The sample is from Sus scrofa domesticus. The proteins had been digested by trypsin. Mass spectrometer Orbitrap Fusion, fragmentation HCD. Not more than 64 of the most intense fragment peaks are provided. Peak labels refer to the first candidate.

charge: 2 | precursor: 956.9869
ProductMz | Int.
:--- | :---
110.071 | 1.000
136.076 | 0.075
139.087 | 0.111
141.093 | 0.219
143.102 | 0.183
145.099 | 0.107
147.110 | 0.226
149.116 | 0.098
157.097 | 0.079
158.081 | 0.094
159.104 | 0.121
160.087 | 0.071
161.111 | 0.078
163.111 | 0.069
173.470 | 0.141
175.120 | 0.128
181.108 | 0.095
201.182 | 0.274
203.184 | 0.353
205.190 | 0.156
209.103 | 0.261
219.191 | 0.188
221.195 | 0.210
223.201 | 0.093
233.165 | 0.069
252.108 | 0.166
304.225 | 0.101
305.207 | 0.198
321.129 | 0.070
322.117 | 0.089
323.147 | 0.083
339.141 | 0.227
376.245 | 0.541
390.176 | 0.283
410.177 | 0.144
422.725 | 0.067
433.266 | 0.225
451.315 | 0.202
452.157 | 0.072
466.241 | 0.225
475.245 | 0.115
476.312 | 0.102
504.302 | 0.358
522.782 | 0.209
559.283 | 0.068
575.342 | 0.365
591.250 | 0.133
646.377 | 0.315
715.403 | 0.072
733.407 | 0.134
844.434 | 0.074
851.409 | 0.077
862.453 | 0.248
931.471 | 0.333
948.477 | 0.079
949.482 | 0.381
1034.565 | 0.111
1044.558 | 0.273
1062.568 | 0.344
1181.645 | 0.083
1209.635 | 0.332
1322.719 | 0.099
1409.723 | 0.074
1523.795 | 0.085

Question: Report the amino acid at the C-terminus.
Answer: Residue: tyrosine (Y).

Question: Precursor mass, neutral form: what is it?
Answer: 1911.959 Da, which is the difference m/z − 1.00728 multiplied by 2.

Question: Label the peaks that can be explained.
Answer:
y3 +HAY	390.176
y5 +SN	591.250
y7 +FI	851.409
b1 +[iTRAQ8plex]-A	376.245
b2 +G	433.266
b3 +A	504.302
b4 +A	575.342
b5 +A	646.377
b6 +S	733.407
b7 +E	862.453
b8 +S	949.482
b9 +L	1062.568
b10 +F	1209.635
b11 +I	1322.719
b13 +SN	1523.795
b6-H2O	715.403
b7-H2O	844.434
b8-H2O	931.471
b9-H2O	1044.558
a3	476.312
a10	1181.645
p-NH3²⁺	948.477
int(HA-CO)	181.108
int(HA)	209.103
int(NH)	252.108
int(SNH-H2O)	321.129
int(NHA)	323.147
int(SNH)	339.141
int(SNHA)	410.177
imm H	110.071
imm Y	136.076

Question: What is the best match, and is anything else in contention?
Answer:
1) [iTRAQ8plex]-AGAAASESLFISNHAY, probability 0.99

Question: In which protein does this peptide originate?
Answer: Fructose-bisphosphate aldolase (ALDOA, A0A8D1HN75), residues 521 to 536.

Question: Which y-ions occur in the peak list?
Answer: y3, y5 and y7.